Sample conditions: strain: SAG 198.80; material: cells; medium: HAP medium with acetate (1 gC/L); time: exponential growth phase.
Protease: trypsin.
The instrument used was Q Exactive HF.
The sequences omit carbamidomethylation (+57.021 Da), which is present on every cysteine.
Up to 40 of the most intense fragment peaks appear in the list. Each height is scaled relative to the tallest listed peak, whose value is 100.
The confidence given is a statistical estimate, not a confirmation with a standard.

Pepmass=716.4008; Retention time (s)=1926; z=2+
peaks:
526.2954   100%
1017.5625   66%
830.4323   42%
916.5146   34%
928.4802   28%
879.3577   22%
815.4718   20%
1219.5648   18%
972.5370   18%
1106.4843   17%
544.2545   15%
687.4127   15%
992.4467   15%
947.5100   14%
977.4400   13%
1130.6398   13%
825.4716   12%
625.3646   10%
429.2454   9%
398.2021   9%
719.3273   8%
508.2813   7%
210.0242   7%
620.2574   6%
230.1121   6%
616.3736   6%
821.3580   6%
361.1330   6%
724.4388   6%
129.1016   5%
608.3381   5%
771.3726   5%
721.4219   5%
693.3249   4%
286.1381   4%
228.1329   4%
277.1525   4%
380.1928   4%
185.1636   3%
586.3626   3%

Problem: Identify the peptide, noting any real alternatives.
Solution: FGPLTTQAVQTLR, 99%

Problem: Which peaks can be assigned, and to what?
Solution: y5+ = 616.3736; y6+ = 687.4127; y7+ = 815.4718; y8+ = 916.5146; y9+ = 1017.5625; y10+ = 1130.6398

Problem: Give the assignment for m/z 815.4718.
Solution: m/z 815.4718 represents y7+, namely the last 7 residues (QAVQTLR), charge 1+.

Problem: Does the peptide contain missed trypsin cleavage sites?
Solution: Missed sites: 0.